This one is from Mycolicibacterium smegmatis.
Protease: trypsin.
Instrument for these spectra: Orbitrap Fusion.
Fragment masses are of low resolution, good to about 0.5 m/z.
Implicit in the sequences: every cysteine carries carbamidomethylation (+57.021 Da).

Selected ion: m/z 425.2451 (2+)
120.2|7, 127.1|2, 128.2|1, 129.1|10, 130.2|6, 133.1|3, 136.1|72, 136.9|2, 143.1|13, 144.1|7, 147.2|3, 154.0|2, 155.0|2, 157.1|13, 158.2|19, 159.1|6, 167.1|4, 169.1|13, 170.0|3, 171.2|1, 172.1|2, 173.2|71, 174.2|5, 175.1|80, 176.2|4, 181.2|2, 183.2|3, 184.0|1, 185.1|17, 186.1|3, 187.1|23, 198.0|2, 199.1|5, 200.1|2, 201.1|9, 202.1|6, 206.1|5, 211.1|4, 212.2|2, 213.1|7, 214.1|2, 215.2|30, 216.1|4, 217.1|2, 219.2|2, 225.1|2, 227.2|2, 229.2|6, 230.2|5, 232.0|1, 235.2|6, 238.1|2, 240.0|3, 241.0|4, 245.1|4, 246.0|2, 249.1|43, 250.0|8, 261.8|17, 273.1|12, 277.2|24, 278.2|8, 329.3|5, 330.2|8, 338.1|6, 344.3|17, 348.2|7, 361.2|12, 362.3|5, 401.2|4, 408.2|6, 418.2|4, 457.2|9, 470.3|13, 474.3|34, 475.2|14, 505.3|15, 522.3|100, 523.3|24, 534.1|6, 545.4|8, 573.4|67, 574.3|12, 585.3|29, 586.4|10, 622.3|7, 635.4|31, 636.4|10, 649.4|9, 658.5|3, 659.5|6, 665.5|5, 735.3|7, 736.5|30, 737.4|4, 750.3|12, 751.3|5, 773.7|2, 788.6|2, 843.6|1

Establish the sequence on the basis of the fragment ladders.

At charge 2+, a precursor m/z of 425.2451 gives a neutral mass of 848.476 Da.

Stepping through the y ions from the C-terminus, beginning from water plus a proton (19.018):
y1 175.1: +156.1 = R
y(n) 361.2: +186.1 = maybe W, or A + D, or E + G, or S + V; order not shown
y(n) 474.3: +113.1 = L/I
y(n) 573.4: +99.1 = V
y(n) 736.5: +163.1 = Y
Subtracting the last y ion from MH+: 113.0 = L/I

Reading, N- to C-terminus: LYVL{186.1}R (unresolved stretches are given as masses). Mass does not tell L from I, so L stands for either.

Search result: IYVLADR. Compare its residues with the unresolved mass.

Gap 186.1 -> AD (186.064)
Whole peptide: calculated 848.476 Da, measured 848.476.

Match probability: 95%
Ion assignments: 175.1 -> y1, 136.1 -> Y immonium, 573.4 -> y5, 249.1 -> a2, 474.3 -> y4, 736.5 -> y6, 277.2 -> b2, 158.2 -> y1-NH3, 344.3 -> y3-NH3, 475.2 -> y4 iso1, 157.1 -> y1-H2O, 361.2 -> y3, 273.1 -> y2-NH3, 574.3 -> y5 iso1, 457.2 -> y4-NH3, 348.2 -> a3, 737.4 -> y6 iso1